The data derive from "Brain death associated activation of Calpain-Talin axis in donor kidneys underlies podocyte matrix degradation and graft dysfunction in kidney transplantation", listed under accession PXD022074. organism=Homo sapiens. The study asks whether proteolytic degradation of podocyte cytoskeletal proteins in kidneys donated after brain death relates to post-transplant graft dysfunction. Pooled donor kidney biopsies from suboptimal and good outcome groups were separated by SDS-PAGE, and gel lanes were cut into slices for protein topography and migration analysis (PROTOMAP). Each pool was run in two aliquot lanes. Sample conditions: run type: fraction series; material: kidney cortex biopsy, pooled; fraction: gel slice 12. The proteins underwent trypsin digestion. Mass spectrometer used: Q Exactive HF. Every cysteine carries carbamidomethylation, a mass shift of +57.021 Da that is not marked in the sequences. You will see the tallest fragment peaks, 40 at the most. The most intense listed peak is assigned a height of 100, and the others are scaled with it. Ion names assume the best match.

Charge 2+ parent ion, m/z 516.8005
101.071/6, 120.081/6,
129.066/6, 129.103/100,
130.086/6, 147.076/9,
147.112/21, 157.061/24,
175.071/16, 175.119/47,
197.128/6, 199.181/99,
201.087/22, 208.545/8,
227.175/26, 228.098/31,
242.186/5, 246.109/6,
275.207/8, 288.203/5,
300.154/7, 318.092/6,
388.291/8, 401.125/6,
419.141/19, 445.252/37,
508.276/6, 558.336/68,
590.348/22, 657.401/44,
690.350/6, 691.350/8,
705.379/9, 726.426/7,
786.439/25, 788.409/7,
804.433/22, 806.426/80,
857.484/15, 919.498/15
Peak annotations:
| m/z | ion |
|---|---|
| 129.103 | y1-H2O |
| 130.086 | y1-NH3 |
| 147.112 | y1 |
| 199.181 | a2 |
| 227.175 | b2 |
| 275.207 | y2 |
| 318.092 | internal DSD |
| 388.291 | y3 |
| 419.141 | internal TDSD |
| 590.348 | y5 |
| 705.379 | y6 |
| 788.409 | y7-H2O |
| 806.426 | y7 |
| 919.498 | y8 |
Best match: LLTDSDLKK
How sure: almost certain
Monoisotopic mass: 1031.5863 Da | Precursor error: +0.2 ppm | Explained intensity: 49% | Source protein: Protein PALS2 (PALS2, Q9NZW5) | Protein's organism: Homo sapiens | Residues whose order the peaks leave open: S5-D6